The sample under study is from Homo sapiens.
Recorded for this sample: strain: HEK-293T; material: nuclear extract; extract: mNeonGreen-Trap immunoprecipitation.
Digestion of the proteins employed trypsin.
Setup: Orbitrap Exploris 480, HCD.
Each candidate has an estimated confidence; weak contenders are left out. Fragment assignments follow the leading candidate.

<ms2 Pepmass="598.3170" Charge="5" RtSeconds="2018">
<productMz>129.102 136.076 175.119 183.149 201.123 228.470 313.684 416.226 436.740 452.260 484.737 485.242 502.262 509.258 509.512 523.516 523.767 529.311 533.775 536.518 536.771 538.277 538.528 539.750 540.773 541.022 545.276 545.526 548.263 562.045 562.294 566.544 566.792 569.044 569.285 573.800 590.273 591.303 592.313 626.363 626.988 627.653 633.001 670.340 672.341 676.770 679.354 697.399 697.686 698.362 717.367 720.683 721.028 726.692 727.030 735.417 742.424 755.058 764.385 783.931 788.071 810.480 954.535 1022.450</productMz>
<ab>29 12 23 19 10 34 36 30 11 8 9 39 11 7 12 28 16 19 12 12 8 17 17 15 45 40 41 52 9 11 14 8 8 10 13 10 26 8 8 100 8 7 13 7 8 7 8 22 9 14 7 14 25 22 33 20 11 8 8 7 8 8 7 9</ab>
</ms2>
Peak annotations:
175.12  y1 +R
416.23  y4 +GPS
529.31  y5 +L
626.36  y6 +P
313.68  y6^2
697.40  y7 +A
810.48  y8 +L
954.54  y10 +GS
717.37  y15^2
672.34  y21^3
735.42  b7
436.74  b8^2 +H
633.00  b19^3
697.69  b21^3 +HG
726.69  b22^3 +S
764.39  b23^3 +L
788.07  b24^3 +A
562.29  b5-17
727.03  b22^3 13C
Proposed sequence: VPREPGVHTGSSRPPAPSSHGSLAPLGPSR [90%]
PTMs: none | Elemental formula: C128H207N43O40 | Precursor mass error: +0.0 ppm | Share of listed intensity explained: 35% | Cleavages seen: 13 of 29 | Organism: Homo sapiens